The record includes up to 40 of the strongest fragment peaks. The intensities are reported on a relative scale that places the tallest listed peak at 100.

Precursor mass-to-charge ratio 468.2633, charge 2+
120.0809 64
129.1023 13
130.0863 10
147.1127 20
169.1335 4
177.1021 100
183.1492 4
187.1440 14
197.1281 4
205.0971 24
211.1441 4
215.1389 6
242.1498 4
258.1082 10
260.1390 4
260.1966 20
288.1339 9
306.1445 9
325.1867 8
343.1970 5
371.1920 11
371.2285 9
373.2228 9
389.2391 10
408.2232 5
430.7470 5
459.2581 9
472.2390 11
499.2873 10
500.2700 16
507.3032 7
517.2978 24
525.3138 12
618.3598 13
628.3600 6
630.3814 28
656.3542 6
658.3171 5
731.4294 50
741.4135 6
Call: GFTLQELK, probability 0.99
Modified residues: none | Chemical formula: C43H70N10O13 | Error: -0.4 ppm | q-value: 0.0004 | Protein match: 60S ribosomal protein L13 (A0A0F7SPD5) | Measured neutral mass: 934.512 Da | Stretches of unproven order: G1-F2
Assigned peaks:
177.1021,a2+
120.0809,imm F
731.4294,y6+
630.3814,y5+
517.2978,y4+
205.0971,b2+
260.1966,y2+
147.1127,y1+
500.2700,y4-NH3+
187.1440,internal TL-CO
129.1023,y1-H2O+
472.2390,internal TLQE
371.1920,internal LQE
130.0863,y1-NH3+
499.2873,y4-H2O+
258.1082,internal QE
389.2391,y3+
459.2581,prec-H2O++
288.1339,b3-H2O+
306.1445,b3+
371.2285,y3-H2O+
325.1867,internal TLQ-H2O
215.1389,internal TL
430.7470,y7-H2O++
343.1970,internal TLQ
658.3171,b6-H2O+
197.1281,internal TL-H2O
242.1498,internal LQ

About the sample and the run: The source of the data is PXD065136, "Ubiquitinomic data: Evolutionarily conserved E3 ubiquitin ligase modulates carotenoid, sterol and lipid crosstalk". Species of origin: Phaffia rhodozyma. Experimental condition: strain: CBS 6938; material: cells; time: 12 h culture; extract: K-ε-GG ubiquitin remnant peptide enrichment. Proteins were subjected to digestion with trypsin. The fragmentation method was HCD, and the measurements were made on Q Exactive HF-X.